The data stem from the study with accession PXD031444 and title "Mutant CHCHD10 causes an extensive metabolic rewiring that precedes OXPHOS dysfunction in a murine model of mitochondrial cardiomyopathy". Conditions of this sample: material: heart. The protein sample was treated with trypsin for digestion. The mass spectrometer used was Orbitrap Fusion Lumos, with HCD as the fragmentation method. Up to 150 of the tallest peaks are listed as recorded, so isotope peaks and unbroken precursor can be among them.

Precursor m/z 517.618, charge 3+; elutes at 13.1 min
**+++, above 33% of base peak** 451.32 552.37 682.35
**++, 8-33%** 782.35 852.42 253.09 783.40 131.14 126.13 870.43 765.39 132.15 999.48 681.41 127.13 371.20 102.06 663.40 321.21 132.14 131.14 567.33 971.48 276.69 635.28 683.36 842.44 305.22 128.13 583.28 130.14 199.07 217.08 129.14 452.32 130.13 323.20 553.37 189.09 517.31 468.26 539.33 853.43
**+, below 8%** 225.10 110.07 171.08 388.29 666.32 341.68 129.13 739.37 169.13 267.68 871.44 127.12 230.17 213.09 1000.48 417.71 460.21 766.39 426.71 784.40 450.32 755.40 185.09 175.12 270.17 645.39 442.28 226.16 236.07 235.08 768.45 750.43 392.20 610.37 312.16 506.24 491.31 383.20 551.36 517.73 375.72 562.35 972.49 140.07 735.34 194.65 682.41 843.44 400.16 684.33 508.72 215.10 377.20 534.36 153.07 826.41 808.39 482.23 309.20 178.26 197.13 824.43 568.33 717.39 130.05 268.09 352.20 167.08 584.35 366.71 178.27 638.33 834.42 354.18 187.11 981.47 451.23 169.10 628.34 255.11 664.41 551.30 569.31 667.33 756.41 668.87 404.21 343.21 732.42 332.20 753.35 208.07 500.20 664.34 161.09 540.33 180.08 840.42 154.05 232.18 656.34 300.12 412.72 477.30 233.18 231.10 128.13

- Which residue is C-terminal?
  K (lysine).

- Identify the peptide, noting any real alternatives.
  VDRPVDTSETK[TMTpro] (prob. 99%)

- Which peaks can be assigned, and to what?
  102.06 imm. E
126.13 tag reporter
127.12 tag reporter
127.13 tag reporter
128.13 tag reporter
128.13 tag reporter
129.13 tag reporter
129.14 tag reporter
130.13 tag reporter
130.14 tag reporter
131.14 tag reporter
131.14 tag reporter
132.14 tag reporter
132.15 tag reporter
161.09 int. TS-CO
169.13 int. PV-CO
171.08 int. TS-H2O
187.11 a2
189.09 int. TS
197.13 int. PV
199.07 int. DT-H2O
213.09 int. ET-H2O
215.10 b2
217.08 int. DT
226.16 y1 2+
231.10 int. ET
267.68 y2-H2O 2+
276.69 y2 2+
305.22 tag ion
312.16 int. PVD
332.20 y3-H2O 2+
341.68 b6 2+
343.21 a3
354.18 b3-NH3
371.20 b3
375.72 y4-H2O 2+
383.20 b7-H2O 2+
392.20 b7 2+
426.71 b8-H2O 2+
451.23 b4-NH3
451.32 y1
452.32 y1 iso1
468.26 b4
534.36 y2-H2O
539.33 a5
540.33 a5 iso1
552.37 y2
553.37 y2 iso1
567.33 b5
568.33 b5 iso1
663.40 y3-H2O
664.34 b6-H2O
664.41 y3-H2O iso1
668.87 y9 2+
681.41 y3
682.35 b6
682.41 y3 iso1
683.36 b6 iso1
717.39 y10-H2O 2+
750.43 y4-H2O
755.40 a7
756.41 a7 iso1
765.39 b7-H2O
766.39 b7-H2O iso1
768.45 y4
783.40 b7
784.40 b7 iso1
842.44 a8
843.44 a8 iso1
852.42 b8-H2O
853.43 b8-H2O iso1
870.43 b8
871.44 b8 iso1
971.48 a9
972.49 a9 iso1
981.47 b9-H2O
999.48 b9
1000.48 b9 iso1